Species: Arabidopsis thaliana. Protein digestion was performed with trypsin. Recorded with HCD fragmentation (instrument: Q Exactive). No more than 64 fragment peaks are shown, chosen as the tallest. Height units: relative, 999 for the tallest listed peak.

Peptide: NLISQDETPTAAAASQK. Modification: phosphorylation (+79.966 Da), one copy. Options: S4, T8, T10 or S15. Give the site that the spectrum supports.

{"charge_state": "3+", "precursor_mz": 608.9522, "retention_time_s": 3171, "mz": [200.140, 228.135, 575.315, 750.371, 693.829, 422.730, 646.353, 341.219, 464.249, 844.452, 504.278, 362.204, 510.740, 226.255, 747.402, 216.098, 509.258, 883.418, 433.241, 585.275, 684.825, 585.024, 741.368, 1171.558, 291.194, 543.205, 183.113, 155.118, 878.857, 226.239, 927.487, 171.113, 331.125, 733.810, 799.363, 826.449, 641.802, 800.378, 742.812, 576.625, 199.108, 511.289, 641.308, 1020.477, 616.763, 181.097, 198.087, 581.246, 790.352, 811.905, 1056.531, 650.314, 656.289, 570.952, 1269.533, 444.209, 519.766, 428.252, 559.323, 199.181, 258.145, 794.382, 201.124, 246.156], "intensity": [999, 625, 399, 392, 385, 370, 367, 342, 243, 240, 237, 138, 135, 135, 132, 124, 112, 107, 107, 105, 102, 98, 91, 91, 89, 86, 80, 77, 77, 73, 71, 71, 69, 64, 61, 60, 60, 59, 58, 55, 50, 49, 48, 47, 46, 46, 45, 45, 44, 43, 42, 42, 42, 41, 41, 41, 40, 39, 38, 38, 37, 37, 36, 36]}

y9++ at 422.730, y8 at 747.402 and y9 at 844.452 can be explained by T8 but not by T10. Compatible with b4 at 428.252, b7 at 800.378 and y12 at 1269.533: T8. Not compatible: S4. It is T8, and not S15, that fits y9++ at 422.730, y6 at 575.315 and y7 at 646.353. The modification is located at T8, i.e. NLISQDET(ph)PTAAAASQK.

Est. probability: 0.99
Matched peaks:
y3: 362.20
y4: 433.24
y5: 504.28
y6: 575.32
y7: 646.35
y8: 747.40
y9: 844.45
y9++: 422.73
y12: 1269.53
y14++: 742.81
y15++: 799.36
b2: 228.14
b3: 341.22
b4: 428.25
b7: 800.38
y2-NH3: 258.15
y9-H2O: 826.45
y10-H3PO4: 927.49
y10-H3PO4++: 464.25
y11-H3PO4: 1056.53
y12-H3PO4: 1171.56
y13-H3PO4++: 650.31
y14-H3PO4++: 693.83
y14-H2O++: 733.81
y15-H3PO4++: 750.37
y15-H2O++: 790.35
b8-H3PO4: 883.42
a2: 200.14
PT-CO internal: 171.11
PT-H2O internal: 181.10
IS-H2O internal: 183.11
SQ-H2O internal: 198.09
PT internal: 199.11
IS internal: 201.12
SQ internal: 216.10
SQD internal: 331.13
ISQD internal: 444.21